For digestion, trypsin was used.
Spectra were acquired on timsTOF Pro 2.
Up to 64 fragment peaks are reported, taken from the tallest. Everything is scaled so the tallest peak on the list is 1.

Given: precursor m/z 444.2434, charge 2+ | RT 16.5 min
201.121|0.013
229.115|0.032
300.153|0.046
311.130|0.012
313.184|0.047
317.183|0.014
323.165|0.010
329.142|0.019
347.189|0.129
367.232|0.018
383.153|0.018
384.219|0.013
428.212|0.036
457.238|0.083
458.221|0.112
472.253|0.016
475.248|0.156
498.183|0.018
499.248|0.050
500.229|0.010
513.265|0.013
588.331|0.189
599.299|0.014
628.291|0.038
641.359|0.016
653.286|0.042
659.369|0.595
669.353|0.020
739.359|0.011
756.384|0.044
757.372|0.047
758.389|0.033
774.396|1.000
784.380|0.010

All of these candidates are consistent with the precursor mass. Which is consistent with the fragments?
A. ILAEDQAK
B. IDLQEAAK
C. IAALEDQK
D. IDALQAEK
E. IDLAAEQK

Selected: D, IDALQAEK.

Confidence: very strong
Fragment annotation: 201.12 is a2; 229.12 is b2; 300.15 is b3; 311.13 is int QAE-H2O; 313.18 is int ALQ; 329.14 is int QAE; 347.19 is y3; 384.22 is int ALQA; 428.21 is int DALQ; 457.24 is y4-H2O; 458.22 is y4-NH3; 475.25 is y4; 588.33 is y5; 641.36 is y6-H2O; 659.37 is y6; 756.38 is y7-H2O; 757.37 is y7-NH3; 774.40 is y7